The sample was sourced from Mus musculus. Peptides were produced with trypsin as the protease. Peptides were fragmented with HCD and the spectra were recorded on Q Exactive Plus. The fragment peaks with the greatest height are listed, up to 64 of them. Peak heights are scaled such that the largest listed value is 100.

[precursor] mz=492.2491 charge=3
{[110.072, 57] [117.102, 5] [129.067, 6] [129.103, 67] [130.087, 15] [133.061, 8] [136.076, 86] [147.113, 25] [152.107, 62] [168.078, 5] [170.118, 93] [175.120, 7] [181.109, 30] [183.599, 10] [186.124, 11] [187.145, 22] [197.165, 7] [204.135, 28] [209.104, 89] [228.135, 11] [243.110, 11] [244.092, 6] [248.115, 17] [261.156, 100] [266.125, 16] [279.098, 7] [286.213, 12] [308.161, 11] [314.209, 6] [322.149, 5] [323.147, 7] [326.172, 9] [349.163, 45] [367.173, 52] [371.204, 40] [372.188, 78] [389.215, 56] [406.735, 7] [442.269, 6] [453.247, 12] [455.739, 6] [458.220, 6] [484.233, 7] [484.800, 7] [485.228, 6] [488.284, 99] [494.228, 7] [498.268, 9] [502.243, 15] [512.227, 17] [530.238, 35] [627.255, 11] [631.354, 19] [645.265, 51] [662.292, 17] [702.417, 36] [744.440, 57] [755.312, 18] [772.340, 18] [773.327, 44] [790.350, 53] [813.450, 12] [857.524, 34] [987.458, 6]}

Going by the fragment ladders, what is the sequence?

Precursor m/z 492.2491, charge 3+, neutral mass 1473.725 Da.

The y series goes from the C-terminus, and its starting value is water plus a proton (19.018):
y1 147.113: +128.095 = K
y2 204.135: +57.022 = G
y3 261.156: +57.021 = G
y4 389.215: +128.059 = Q
y5 488.284: +99.069 = V
y? 702.417: +214.133 = a gap, perhaps L/I + T
Intact peptide (MH+) less the final y ion: 772.32 = a gap that this step does not resolve

From the N-terminus, the b series, with one proton (1.007) as its origin:
b2 209.104: +208.097 = a gap, perhaps A + H
b3 266.125: +57.021 = G
b4 367.173: +101.048 = T
b5 530.238: +163.065 = Y
b6 645.265: +115.027 = D
b7 773.327: +128.062 = Q
b? 987.458: +214.131 = a gap, perhaps L/I + T

That gives [gap 208.097]GTYDQ[gap 214.131]VQGGK; these steps do not settle the rest.

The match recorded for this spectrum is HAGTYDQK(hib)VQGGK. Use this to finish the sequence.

- HA: calculated 208.096, observed 208.097
- K(hib): calculated 214.132, observed 214.131
The whole peptide comes to 1473.721 Da, against 1473.725 measured.

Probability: 0.90
Matched peaks:
261.156  y3+
488.284  y5+
209.104  b2+
136.076  immonium Y
372.188  y4-NH3+
129.103  y1-H2O+
110.072  immonium H
389.215  y4+
367.173  b4+
645.265  b6+
349.163  b4-H2O+
773.327  b7+
371.204  y4-H2O+
702.417  y6+
530.238  b5+
181.109  a2+
204.135  y2+
147.113  y1+
755.312  b7-H2O+
512.227  b5-H2O+
248.115  b3-H2O+
266.125  b3+
130.087  y1-NH3+
502.243  a5+
286.213  int. K(hib)V-CO
813.450  y7-NH3+
243.110  int. QGG
627.255  b6-H2O+
186.124  y2-H2O+
228.135  int. VQ
279.098  int. YD
494.228  b8++
244.092  int. DQ
314.209  int. K(hib)V
485.228  b8-H2O++
129.067  int. AG
442.269  int. QK(hib)V
987.458  b8+